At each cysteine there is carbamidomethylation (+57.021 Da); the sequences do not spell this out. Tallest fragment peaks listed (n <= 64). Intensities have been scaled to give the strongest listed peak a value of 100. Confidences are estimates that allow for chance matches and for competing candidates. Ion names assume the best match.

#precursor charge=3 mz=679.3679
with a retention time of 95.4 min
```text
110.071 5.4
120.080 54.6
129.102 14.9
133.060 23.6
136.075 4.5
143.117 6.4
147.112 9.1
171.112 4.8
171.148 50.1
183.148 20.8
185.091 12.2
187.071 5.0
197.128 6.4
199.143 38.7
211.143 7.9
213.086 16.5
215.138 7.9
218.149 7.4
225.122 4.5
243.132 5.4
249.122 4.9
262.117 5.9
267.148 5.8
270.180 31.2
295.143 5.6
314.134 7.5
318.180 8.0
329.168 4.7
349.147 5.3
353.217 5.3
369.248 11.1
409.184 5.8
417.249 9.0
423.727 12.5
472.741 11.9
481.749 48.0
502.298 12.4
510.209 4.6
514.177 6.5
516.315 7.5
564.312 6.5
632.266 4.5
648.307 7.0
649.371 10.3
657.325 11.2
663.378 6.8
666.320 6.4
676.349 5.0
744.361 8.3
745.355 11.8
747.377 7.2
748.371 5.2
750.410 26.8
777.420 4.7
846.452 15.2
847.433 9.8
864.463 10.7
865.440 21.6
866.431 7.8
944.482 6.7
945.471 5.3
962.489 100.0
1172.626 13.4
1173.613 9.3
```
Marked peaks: 120.080 is imm(F) | 129.102 is y1-H2O | 143.117 is internal-VA-CO | 147.112 is y1 | 171.112 is internal-VA | 171.148 is a2 | 183.148 is internal-PL-CO | 185.091 is internal-SP | 199.143 is b2 | 211.143 is internal-PL | 213.086 is internal-PD | 218.149 is y2 | 249.122 is internal-TF | 262.117 is internal-FN | 267.148 is internal-FF-CO | 270.180 is b3 | 295.143 is internal-FF | 314.134 is internal-PDT | 318.180 is internal-AVF | 349.147 is internal-FNS | 369.248 is b4 | 409.184 is internal-FFN | 417.249 is internal-VAVF | 472.741 is y9-H2O++ | 481.749 is y9++ | 502.298 is y5 | 516.315 is b5 | 632.266 is internal-PDTFGN | 663.378 is b6 | 750.410 is y7 | 777.420 is b7 | 846.452 is b8-H2O | 847.433 is b8-NH3 | 864.463 is b8 | 865.440 is y8 | 944.482 is b9-NH3 | 945.471 is y9-NH3 | 962.489 is y9 | 1172.626 is y11
Match: VVAVFFNSPLPDTFGNLAK (high)
Chemical formula: C97H146N22O26; Precursor error: +2.0 ppm; Intensity explained: 77%; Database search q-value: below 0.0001

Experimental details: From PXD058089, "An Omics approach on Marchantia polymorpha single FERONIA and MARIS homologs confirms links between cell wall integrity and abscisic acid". This one is from Marchantia polymorpha. Sample details: run type: fraction series; material: thallus with rhizoids; pooled conditions: Tak-1, Tak-2, Mpfer-1, Mpmri-1; extract: strong cation exchange fractionation; fraction: SCX fraction 8. Protease used: trypsin. The measurements used Q Exactive Plus as the mass spectrometer and HCD for fragmentation.